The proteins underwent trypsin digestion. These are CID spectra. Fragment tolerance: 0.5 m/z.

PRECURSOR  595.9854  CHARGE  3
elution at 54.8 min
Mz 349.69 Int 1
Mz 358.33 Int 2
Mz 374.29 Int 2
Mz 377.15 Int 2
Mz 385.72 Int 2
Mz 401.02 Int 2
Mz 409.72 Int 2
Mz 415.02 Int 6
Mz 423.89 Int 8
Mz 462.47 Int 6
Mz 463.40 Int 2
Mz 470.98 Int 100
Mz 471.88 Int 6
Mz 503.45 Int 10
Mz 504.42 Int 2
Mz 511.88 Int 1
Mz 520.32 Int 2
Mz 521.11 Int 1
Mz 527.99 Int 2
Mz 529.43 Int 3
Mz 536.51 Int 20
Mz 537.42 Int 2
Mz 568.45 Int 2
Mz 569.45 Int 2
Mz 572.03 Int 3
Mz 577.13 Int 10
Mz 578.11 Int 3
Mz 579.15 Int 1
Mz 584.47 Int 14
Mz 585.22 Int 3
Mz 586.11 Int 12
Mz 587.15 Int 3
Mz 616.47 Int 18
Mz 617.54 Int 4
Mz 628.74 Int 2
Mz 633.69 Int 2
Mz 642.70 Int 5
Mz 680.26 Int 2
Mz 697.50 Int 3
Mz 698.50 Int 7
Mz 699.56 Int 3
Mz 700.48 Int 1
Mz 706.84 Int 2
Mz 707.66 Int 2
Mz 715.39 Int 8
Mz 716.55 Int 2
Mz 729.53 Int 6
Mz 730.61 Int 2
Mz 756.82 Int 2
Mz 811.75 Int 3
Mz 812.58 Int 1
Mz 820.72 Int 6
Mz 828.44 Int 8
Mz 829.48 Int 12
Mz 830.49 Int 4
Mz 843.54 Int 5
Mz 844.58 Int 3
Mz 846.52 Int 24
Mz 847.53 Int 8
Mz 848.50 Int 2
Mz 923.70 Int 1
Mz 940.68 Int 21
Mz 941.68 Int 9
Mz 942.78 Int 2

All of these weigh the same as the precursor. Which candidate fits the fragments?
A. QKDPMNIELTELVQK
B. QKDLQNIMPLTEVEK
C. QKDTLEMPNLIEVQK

C, that is, QKDTLEMPNLIEVQK. The b and y ion matches total 10 for A, 6 for B and 21 for C.

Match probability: 0.99
Ion assignments: 374.29 y(3); 503.45 y(4); 616.47 y(5); 729.53 y(6); 843.54 y(7); 940.68 y(8); 470.98 y(8)(2+); 536.51 y(9)(2+); 715.39 b(6); 846.52 b(7); 423.89 b(7)(2+); 529.43 b(9)(2+); 586.11 b(10)(2+); 568.45 b(5)-H2O; 828.44 b(7)-H2O; 577.13 b(10)-H2O(2+); 829.48 y(14)(2+) or b(7)-NH3; 504.42 y(4) isotope; 617.54 y(5) isotope; 716.55 b(6) isotope; 730.61 y(6) isotope; 844.58 y(7) isotope; 847.53 b(7) isotope; 941.68 y(8) isotope